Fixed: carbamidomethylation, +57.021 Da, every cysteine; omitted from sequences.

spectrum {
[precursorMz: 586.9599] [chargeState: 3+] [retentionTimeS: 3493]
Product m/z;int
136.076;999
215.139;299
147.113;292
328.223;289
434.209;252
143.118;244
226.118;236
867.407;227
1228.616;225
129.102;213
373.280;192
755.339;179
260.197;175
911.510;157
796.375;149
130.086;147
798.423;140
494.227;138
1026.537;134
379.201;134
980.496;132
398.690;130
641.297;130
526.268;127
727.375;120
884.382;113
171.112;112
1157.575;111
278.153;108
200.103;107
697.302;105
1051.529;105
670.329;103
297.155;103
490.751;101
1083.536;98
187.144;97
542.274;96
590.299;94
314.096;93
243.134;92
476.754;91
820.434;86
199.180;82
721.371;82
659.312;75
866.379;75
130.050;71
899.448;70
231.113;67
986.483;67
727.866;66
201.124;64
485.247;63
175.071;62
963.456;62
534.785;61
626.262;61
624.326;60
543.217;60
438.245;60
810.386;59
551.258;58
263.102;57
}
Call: AAYPQAMDIANRFYK (0.99)
Formula: C80H119N21O22S
Theoretical neutral mass: 1757.8559 Da
Share of listed intensity explained: 32%
Bonds covered: 7 of 14
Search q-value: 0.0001
Peak assignments:
imm Y: 136.08
y1: 147.11
y10: 1228.62
y1-H2O: 129.10
y7: 911.51
y1-NH3: 130.09
y6: 798.42
y8: 1026.54
y9: 1157.58
a3: 278.15
y11-NH3 2+: 670.33
internal PQA: 297.16
y12 3+: 485.25
Looks chimeric with: AVTSHYHAIAQEFENFDTMK, 4+, precursor 585.52. Ions: b2 171.11, y3 379.20, y4 494.23, y5 641.30, b6 659.31, y6 755.34, b7 796.38, b8 867.41, y7 884.38, b9 980.50, b10 1051.53

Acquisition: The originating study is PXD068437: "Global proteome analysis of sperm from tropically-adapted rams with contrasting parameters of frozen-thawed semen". organism=Ovis aries. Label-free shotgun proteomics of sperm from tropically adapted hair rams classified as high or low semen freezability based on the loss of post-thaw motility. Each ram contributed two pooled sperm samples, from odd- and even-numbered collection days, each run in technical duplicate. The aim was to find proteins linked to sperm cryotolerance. Sample details: strain: hair sheep. Protease for the digest: trypsin. MS instrument: Q Exactive Plus.